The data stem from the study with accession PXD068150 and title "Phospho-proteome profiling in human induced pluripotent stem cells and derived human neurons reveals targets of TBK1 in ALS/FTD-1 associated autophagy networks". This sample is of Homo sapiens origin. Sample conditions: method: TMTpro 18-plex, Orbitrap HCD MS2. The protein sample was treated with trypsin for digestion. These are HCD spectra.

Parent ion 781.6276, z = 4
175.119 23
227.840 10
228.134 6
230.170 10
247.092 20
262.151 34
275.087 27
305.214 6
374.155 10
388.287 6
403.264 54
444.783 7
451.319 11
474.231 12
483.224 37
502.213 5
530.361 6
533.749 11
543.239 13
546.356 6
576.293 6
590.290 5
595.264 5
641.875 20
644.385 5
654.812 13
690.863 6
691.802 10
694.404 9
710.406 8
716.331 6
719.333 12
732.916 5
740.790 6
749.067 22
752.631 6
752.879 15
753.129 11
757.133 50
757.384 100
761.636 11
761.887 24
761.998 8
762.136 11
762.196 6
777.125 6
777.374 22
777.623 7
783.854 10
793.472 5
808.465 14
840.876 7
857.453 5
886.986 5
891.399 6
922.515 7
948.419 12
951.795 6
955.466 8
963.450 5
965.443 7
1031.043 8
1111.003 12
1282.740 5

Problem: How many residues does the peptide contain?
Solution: Residues: 20.

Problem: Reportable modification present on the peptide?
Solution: Yes, this peptide carries a TMTpro tag on the N-terminus, carbamidomethylation on C3, phosphorylation on T16 and a TMTpro tag on K19.

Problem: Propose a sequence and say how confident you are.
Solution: (tmtpro)-RDC(cam)NDTLEEENTNLET(ph)PTK(tmtpro)R [0.98]

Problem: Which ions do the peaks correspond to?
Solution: y(1) at 175.12; intact tag at 305.21; y(4)(2+) at 403.26; y(5)-98(2+) at 444.78; b(5)(2+) at 483.22; b(6)(2+) at 533.75; b(7)(2+) at 590.29; b(8)(2+) at 654.81; b(9)(2+) at 719.33; prec-98(4+) at 757.13; prec-98(4+) isotope at 757.38; prec-18(4+) at 777.13; prec-17(4+) at 777.37; prec-17(4+) isotope at 777.62; b(10)(2+) at 783.85; b(11)(2+) at 840.88; b(12)(2+) at 891.40; b(13)(2+) at 948.42; b(5) at 965.44; y(15)-98(2+) at 1031.04; b(16)-98(2+) at 1111.00

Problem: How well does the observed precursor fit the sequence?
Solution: The theoretical m/z is 781.6282, which gives an error of -0.8 ppm.

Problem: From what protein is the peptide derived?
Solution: tRNA pseudouridine(38/39) synthase (PUS3, Q9BZE2), residues 451 to 470.

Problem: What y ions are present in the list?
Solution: y1 and y4.

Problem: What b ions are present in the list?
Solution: b5, b6, b7, b8, b9, b10, b11, b12 and b13.